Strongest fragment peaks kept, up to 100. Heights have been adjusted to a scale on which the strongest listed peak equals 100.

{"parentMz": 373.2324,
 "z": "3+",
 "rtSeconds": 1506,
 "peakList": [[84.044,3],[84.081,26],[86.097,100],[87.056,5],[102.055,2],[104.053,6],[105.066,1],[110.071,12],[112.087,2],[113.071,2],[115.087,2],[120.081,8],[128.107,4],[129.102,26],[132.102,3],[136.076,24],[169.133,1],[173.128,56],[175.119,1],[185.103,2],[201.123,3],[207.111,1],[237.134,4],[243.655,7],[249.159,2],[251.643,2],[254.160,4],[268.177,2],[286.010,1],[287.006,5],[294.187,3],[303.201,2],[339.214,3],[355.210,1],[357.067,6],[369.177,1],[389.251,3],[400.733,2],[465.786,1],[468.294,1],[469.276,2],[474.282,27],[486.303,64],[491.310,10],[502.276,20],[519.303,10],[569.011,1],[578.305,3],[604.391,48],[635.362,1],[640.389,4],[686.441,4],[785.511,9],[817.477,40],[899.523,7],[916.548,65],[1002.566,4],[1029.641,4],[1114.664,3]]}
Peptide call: KRAYIPRTL [confident, 99%]
Elemental formula: C51H88N16O12 | Error: -1.2 ppm | Bond coverage: 4 of 8
Peak assignments:
m/z 132.102: y1
m/z 389.251: y3
m/z 486.303: y4
m/z 243.655: y4²⁺
m/z 519.303: b4
m/z 468.294: y4-H2O
m/z 469.276: y4-NH3
m/z 268.177: b2-NH3
m/z 339.214: b3-NH3
m/z 502.276: b4-NH3
m/z 251.643: b4-NH3²⁺
m/z 491.310: a4
m/z 355.210: PRT internal
m/z 84.081: imm. K-NH3
m/z 86.097: imm. L/I
m/z 112.087: imm. R-NH3
m/z 136.076: imm. Y

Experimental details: The biological material was derived from Homo sapiens. Immunopeptidomics study profiling the HLA class I ligandome (peptides presented by HLA class I) of the colorectal cancer cell line HCT15 carrying beta-2-microglobulin (HCT15/b2m). HLA class I complexes were immunoprecipitated with the W6/32 antibody and the eluted peptides analysed by LC-MS/MS; a single run is deposited. Digestion protocol: none (no protease). The mass spectrometer was Q Exactive.